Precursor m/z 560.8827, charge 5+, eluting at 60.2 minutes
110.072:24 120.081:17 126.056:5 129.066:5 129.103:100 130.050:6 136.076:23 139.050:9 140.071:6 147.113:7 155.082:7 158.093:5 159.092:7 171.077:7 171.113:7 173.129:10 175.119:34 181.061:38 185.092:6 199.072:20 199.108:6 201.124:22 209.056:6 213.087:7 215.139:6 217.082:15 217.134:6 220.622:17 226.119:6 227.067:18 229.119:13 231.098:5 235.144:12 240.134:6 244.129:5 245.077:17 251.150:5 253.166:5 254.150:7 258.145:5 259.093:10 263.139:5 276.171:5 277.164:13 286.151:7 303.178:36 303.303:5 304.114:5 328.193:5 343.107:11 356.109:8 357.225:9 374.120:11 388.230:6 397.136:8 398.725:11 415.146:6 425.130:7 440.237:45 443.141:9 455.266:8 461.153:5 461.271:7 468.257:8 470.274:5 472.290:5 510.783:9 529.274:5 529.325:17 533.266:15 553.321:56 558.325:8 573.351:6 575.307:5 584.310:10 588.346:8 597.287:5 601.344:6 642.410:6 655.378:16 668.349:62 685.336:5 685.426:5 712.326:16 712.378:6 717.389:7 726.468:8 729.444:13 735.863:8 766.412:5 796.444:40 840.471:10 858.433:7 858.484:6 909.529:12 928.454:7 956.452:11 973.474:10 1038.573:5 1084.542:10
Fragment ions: y1 = 175.119; y2 = 303.178; y3 = 440.237; y3^2 = 220.622; y4 = 553.321; y4^2 = 277.164; y5 = 668.349; y6 = 796.444; y6^2 = 398.725; y7 = 909.529; y7^2 = 455.266; y8 = 1038.573; y9^2 = 584.310; y11^2 = 685.336; y12^2 = 735.863; b2 = 245.077; b3 = 374.120; b4 = 461.153; y1-NH3 = 158.093; y2-NH3 = 286.151; y8-H2O^2 = 510.783; y9-H2O^2 = 575.307; b2-H2O = 227.067; b3-H2O = 356.109; b4-H2O = 443.141; b6-H2O = 712.326; b8-H2O = 956.452; b9-H2O = 1084.542; a2 = 217.082; internal SI-CO = 173.129; internal SI = 201.124; internal ET-H2O = 213.087; internal VE = 229.119; internal ET = 231.098; internal KD = 244.129; internal LH = 251.150; internal EE = 259.093; internal FK = 276.171; internal TSD = 304.114; internal SIR = 357.225; internal PFKV = 472.290; internal RPFK = 529.325; immonium H = 110.072; immonium F = 120.081
Proposed sequence: EDESIRPFKVETSDEEIKDLHQR
Confidence in the match: 0.99
Mass error: +3.4 ppm; Matched intensity: 55%; Backbone bonds with an ion: 14 of 22; Protein: Epoxide hydrolase 1 (Ephx1, Q9D379); Position in protein: 44-66; Organism: Mus musculus; Order not shown by the fragments: E1-D2, I5-E11, S13-D14

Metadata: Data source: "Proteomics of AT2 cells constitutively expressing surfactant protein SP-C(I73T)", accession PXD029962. Taxon: Mus musculus. Experimental condition: strain: C57BL/6J; material: isolated lung alveolar type 2 cells; genotype: wild type (WT/CreERT). Proteolytic enzyme: trypsin. Mass spectrometer: Q Exactive HF. Fragmentation method: HCD.